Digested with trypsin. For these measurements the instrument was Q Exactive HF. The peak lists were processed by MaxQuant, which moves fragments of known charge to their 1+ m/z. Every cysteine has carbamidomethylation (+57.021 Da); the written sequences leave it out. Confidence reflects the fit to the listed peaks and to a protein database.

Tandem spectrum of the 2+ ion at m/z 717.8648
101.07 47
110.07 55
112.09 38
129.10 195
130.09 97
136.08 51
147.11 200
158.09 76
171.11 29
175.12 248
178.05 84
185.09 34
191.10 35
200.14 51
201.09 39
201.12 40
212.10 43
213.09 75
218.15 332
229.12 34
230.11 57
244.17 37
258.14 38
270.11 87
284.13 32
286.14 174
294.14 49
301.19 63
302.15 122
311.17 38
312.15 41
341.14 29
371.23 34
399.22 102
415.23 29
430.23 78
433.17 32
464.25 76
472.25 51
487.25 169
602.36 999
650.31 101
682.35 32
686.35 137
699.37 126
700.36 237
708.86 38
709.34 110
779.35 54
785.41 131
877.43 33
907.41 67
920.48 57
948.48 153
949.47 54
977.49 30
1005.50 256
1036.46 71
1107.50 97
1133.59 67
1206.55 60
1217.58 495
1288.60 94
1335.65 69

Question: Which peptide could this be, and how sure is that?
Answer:
* VSDRVEVYGPDAK, secure, 99%

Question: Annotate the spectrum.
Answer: 1217.58 (b11), 218.15 (y2), 1005.50 (b9), 147.11 (y1), 129.10 (y1-H2O), 487.25 (y5), 948.48 (b8), 686.35 (b6), 785.41 (b7), 709.34 (precursor-NH3 2+), 650.31 (y6), 130.09 (y1-NH3), 1288.60 (b12), 270.11 (internal-GPD), 430.23 (y4), 1335.65 (y12), 1133.59 (y10), 920.48 (a8), 200.14 (y2-H2O), 136.08 (immonium Y), 201.12 (y2-NH3), 112.09 (immonium R-NH3), 708.86 (precursor-H2O 2+), 284.13 (b3-H2O), 433.17 (internal-YGPD), 977.49 (y9), 341.14 (internal-GPDA)

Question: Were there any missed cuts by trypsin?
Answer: 1 missed, following R4.